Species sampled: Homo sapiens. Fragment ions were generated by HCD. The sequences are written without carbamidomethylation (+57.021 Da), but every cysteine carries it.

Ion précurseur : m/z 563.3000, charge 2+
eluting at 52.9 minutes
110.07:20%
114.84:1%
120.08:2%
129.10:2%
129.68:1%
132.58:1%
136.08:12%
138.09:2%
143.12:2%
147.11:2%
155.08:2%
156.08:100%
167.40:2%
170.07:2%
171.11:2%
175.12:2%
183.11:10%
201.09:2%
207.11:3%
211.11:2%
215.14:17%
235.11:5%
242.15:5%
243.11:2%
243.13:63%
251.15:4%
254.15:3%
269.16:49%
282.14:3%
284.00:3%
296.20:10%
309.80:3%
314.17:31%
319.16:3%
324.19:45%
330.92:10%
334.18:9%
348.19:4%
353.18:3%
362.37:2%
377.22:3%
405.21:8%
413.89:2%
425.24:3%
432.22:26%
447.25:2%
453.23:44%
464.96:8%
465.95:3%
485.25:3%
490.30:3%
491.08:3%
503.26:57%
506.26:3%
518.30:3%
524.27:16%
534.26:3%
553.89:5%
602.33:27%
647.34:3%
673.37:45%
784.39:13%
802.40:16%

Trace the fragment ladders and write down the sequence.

Precursor m/z = 563.3000, charge = 2+, neutral mass = 1124.585 Da.

y series read C-terminus first; origin at water plus a proton (19.018):
y1 156.08: +137.06 = H
y2 269.16: +113.08 = L/I
y3 432.22: +163.06 = Y
y4 503.26: +71.04 = A
y5 602.33: +99.07 = V
y6 673.37: +71.04 = A
y7 802.40: +129.03 = E
Interval from the last y ion to the full peptide (MH+): 323.19 = residues not identified by this step

b ladder from the N-terminus, baseline proton = 1.007:
b(n) 211.11: +210.10 = residues not identified by this step
b(n) 324.19: +113.08 = L/I
b(n) 453.23: +129.04 = E
b(n) 524.27: +71.04 = A

Together the steps give [210.10 Da]LEAVAYLH, with each open stretch written as its mass. I and L are not distinguished.

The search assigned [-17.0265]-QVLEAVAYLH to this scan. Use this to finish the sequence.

210.10: [-17.0265]-QV, 210.100 by calculation
Total: 1124.587 Da calculated, 1124.585 Da from the precursor.

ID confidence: 99%
Matched peaks:
y1	156.08
y2	269.16
y3	432.22
y4	503.26
y5	602.33
y6	673.37
y7	802.40
b2	211.11
b3	324.19
b4	453.23
b5	524.27
y2-H2O	251.15
y4-H2O	485.25
y7-H2O	784.39
b5-H2O	506.26
a2	183.11
a3	296.20
a4	425.24
internal-AV-CO	143.12
internal-AV	171.11
internal-EA	201.09
internal-AY-CO	207.11
internal-LE-CO	215.14
internal-AY	235.11
internal-AVA	242.15
internal-LE	243.13
internal-LEA	314.17
internal-VAY	334.18
internal-AYL	348.19
internal-AVAY	405.21
Imm-H	110.07
Imm-Y	136.08